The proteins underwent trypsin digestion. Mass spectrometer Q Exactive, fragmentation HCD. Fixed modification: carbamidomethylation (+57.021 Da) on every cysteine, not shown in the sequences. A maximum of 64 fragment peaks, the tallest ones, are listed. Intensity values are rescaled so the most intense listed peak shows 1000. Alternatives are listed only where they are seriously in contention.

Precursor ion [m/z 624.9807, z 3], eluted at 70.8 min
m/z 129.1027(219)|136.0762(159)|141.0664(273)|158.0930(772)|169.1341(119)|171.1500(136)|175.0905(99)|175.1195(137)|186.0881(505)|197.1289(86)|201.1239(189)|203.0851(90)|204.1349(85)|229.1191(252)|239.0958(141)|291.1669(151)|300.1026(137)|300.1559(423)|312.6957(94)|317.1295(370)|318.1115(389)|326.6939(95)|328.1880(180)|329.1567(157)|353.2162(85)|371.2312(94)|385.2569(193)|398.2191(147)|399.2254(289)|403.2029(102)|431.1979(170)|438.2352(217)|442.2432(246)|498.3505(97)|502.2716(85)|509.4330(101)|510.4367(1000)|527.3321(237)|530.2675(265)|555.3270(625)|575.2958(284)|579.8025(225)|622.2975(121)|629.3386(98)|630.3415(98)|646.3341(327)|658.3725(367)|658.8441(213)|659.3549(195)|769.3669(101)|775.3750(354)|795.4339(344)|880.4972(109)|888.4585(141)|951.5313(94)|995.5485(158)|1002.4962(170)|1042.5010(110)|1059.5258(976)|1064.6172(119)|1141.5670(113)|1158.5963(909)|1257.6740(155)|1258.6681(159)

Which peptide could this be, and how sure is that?
#1 NAMADLVVGNLEAHFSGK | 99%

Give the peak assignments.
129.1027 (y1-H2O+); 158.0930 (a2+); 175.0905 (int(AM-CO)); 186.0881 (b2+); 201.1239 (int(DL-CO)); 203.0851 (int(AM)); 204.1349 (y2+); 229.1191 (int(DL)); 291.1669 (y3+); 300.1026 (b3-NH3+); 300.1559 (int(ADL)); 317.1295 (b3+); 318.1115 (int(MAD)); 328.1880 (int(DLV)); 399.2254 (int(ADLV)); 431.1979 (int(MADL)); 438.2352 (y4+); 530.2675 (y10++); 575.2958 (y5+); 579.8025 (y11++); 629.3386 (y12++); 646.3341 (y6+); 775.3750 (y7+); 888.4585 (y8+); 1002.4962 (y9+); 1042.5010 (y10-NH3+); 1059.5258 (y10+); 1141.5670 (y11-NH3+); 1158.5963 (y11+); 1257.6740 (y12+); 1258.6681 (y12+ 13C)

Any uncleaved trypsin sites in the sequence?
None were missed.

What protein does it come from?
Glyoxylate/hydroxypyruvate reductase A HPR2 (HPR2, Q9CA90, Arabidopsis thaliana), residues 289 to 306.

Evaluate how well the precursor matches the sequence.
We calculate m/z 624.9806, so the error is +0.2 ppm.